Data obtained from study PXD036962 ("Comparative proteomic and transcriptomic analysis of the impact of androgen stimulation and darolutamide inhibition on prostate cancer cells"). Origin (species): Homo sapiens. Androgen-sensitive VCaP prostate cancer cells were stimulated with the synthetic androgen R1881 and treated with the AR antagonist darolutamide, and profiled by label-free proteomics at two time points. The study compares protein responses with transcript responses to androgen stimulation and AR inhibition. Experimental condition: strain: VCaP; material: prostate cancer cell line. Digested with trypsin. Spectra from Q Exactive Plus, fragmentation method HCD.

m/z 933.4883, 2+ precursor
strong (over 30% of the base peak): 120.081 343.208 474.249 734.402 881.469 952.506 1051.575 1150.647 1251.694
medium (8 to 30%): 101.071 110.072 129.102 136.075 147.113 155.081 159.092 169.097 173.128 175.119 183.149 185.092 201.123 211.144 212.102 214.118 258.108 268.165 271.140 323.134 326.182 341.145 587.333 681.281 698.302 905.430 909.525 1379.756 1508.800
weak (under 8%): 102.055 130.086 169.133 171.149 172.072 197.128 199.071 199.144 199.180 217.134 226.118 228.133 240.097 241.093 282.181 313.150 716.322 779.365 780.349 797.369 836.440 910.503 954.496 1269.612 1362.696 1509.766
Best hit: VNGSEQTVVAFFIMPAR (prob. 99%)
Molecular formula: C84H132N22O24S
Calculated mass: 1864.9506 Da
Error: +6.2 ppm
Explained intensity: 66%
Backbone bonds with an ion: 14 of 16
Measured neutral mass: 1864.962 Da
Residues the ladder does not order: V1-N2, P15-A16
Peak labels: 1051.58 = y9+ | 952.51 = y8+ | 120.08 = imm(F) | 1251.69 = y11+ | 343.21 = y3+ | 881.47 = y7+ | 1150.65 = y10+ | 734.40 = y6+ | 474.25 = y4+ | 175.12 = y1+ | 1379.76 = y12+ | 587.33 = y5+ | 214.12 = b2+ | 271.14 = b3+ | 201.12 = internal TV | 101.07 = imm(Q) | 326.18 = y3-NH3+ | 341.15 = b4-NH3+ | 169.10 = internal PA | 258.11 = internal EQ | 173.13 = internal TV-CO | 1508.80 = y13+ | 102.06 = imm(E) | 171.15 = internal VV-CO | 199.14 = internal VV | 172.07 = internal NG | 240.10 = internal EQ-H2O | 716.32 = b7+